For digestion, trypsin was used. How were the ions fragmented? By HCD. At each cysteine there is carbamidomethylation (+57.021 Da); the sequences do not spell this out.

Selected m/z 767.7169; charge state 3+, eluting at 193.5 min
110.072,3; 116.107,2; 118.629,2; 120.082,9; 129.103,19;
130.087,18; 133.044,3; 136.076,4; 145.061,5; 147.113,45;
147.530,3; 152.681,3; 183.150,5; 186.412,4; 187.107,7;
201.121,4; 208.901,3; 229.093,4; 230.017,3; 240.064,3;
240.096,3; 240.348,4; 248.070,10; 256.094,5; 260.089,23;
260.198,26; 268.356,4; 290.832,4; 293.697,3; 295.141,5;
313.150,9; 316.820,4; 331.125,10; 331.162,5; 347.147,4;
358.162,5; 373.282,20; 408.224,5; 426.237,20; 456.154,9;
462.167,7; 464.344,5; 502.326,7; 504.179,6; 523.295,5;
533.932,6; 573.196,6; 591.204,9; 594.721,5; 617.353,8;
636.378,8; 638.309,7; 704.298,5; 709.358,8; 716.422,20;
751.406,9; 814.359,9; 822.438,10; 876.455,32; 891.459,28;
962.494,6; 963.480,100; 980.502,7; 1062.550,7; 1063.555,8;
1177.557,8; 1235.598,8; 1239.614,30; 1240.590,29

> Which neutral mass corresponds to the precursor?
2300.129 Da, found by subtracting 1.00728 from the m/z and multiplying the difference by 3.

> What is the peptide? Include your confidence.
IPSQPLDASASGDVSCVDEILK - confident, 99%

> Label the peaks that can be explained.
y1-H2O (129.103) | y1-NH3 (130.087) | imm(C(cam)) (133.044) | int(SG) (145.061) | y1 (147.113) | a2 (183.150) | int(VS) (187.107) | int(SC) (248.070) | int(SGD) (260.089) | y2 (260.198) | int(PSQ-H2O) (295.141) | int(PSQ) (313.150) | int(ASGD) (331.125) | int(DEI) (358.162) | y3 (373.282) | b4-H2O (408.224) | b4 (426.237) | int(DVSC) (462.167) | y4 (502.326) | int(CVDE) (504.179) | b5 (523.295) | y5 (617.353) | b6 (636.378) | y6 (716.422) | b7 (751.406) | b8 (822.438) | y7 (876.455) | b9-H2O (891.459) | b10-H2O (962.494) | y8 (963.480) | b10 (980.502) | y9 (1062.550) | y9 iso1 (1063.555)

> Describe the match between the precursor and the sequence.
Calculated m/z 767.7141 implies an error of +3.6 ppm.

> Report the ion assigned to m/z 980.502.
m/z 980.502 is labelled b10, which refers to the first 10 residues (IPSQPLDASA), charge 1+.

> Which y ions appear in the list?
y1, y2, y3, y4, y5, y6, y7, y8 and y9.

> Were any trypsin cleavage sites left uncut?
None.